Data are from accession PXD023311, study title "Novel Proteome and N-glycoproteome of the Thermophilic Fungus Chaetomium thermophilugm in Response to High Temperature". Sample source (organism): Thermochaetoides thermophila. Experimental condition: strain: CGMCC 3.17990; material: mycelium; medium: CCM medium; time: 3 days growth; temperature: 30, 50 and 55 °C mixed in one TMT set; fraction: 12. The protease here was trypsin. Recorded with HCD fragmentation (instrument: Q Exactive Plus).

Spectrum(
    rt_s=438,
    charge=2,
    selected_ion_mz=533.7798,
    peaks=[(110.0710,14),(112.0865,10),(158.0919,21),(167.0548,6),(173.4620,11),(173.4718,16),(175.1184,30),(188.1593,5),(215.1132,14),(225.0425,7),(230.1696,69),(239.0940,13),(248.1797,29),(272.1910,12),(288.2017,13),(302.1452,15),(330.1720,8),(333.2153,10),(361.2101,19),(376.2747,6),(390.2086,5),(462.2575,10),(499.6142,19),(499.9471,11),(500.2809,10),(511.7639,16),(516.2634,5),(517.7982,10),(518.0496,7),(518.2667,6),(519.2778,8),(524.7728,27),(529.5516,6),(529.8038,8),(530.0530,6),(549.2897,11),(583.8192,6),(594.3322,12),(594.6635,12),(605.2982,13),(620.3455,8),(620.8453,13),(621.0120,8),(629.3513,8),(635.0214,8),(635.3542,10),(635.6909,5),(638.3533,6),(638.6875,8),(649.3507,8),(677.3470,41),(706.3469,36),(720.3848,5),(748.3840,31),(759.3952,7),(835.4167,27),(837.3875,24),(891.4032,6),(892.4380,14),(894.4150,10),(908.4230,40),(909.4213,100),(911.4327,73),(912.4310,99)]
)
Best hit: (tmt)-MTSQASGR [99%]
Mass error: +1.0 ppm
Matched intensity: 37%
Bond coverage: 7 of 7
Source protein: Mediator of RNA polymerase II transcription subunit 11 (MED11, G0SH09)
Position in protein: 225-232
Species: Chaetomium thermophilum
Residues whose order the peaks leave open: none
Fragment assignments:
112.0865 → imm R-NH3
158.0919 → y(1)-NH3
175.1184 → y(1)
215.1132 → y(2)-NH3
230.1696 → whole tag
302.1452 → y(3)-NH3
333.2153 → a(1)
361.2101 → b(1)
390.2086 → y(4)
462.2575 → b(2)
518.2667 → y(5)
524.7728 → prec-H2O^2
549.2897 → b(3)
605.2982 → y(6)
649.3507 → a(4)
677.3470 → b(4)
706.3469 → y(7)
720.3848 → a(5)
748.3840 → b(5)
835.4167 → b(6)
892.4380 → b(7)